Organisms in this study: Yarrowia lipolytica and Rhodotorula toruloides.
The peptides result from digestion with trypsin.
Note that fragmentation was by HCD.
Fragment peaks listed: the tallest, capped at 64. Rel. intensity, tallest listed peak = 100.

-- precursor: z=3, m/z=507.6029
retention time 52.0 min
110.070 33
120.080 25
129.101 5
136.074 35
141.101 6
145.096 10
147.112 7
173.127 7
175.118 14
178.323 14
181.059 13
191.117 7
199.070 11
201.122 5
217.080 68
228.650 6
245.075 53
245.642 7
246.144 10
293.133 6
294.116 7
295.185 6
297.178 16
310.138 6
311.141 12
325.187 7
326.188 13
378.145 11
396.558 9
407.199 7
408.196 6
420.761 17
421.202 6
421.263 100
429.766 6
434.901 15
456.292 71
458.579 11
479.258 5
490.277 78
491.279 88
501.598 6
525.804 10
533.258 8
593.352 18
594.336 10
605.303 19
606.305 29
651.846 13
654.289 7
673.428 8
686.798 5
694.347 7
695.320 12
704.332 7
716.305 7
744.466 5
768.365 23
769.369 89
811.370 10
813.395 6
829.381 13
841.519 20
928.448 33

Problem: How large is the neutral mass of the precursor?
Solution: It is 1519.787 Da, since (m/z − 1.00728) × 3 gives that value.

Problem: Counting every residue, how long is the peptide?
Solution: It has 14 residues.

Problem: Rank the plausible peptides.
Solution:
1. FADHASSIVHPIAR (99%)

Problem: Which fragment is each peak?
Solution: {"y1": 175.118, "y4": 456.292, "y4^2+": 228.650, "y5": 593.352, "y5^2+": 297.178, "y10^2+": 525.804, "y11^2+": 594.336, "y11^3+": 396.558, "y12^2+": 651.846, "y12^3+": 434.901, "y13^3+": 458.579, "b7": 716.305, "b8": 829.381, "b9": 928.448, "b10^2+": 533.258, "b8-H2O": 811.370, "a2": 191.117, "parent-H2O^3+": 501.598, "imm H": 110.070, "imm F": 120.080}